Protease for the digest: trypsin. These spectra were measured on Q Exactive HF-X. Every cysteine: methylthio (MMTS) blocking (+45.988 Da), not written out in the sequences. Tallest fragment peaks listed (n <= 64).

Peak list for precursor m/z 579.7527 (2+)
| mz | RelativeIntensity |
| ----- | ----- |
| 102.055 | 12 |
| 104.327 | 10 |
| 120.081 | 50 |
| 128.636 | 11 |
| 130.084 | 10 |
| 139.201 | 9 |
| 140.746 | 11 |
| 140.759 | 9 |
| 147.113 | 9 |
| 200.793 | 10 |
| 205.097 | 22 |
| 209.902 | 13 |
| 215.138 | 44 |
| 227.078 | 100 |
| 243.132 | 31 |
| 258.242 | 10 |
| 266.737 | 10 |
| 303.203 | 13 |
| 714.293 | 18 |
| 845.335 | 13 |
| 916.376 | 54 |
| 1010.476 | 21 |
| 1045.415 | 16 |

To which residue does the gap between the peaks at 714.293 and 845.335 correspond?
The spacing comes out at 131.042. That corresponds to methionine (M), residue mass 131.040.

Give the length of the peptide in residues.
The peptide is 10 residues long.

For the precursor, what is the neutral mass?
In daltons, 1157.491, from (m/z − 1.00728) × 2.

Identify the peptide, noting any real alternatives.
LEAMCFDGVK - almost certain, 99%

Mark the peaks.
147.113: y1+; 303.203: y3+; 714.293: y6+; 845.335: y7+; 916.376: y8+; 1045.415: y9+; 243.132: b2+; 130.084: y1-NH3+; 215.138: a2+; 102.055: imm E; 120.081: imm F

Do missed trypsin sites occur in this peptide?
Missed sites: 0.

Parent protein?
Eukaryotic translation initiation factor 1A, X-chromosomal (EIF1AX, P47813), residues 47 to 56.

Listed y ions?
y1, y3, y6, y7, y8 and y9.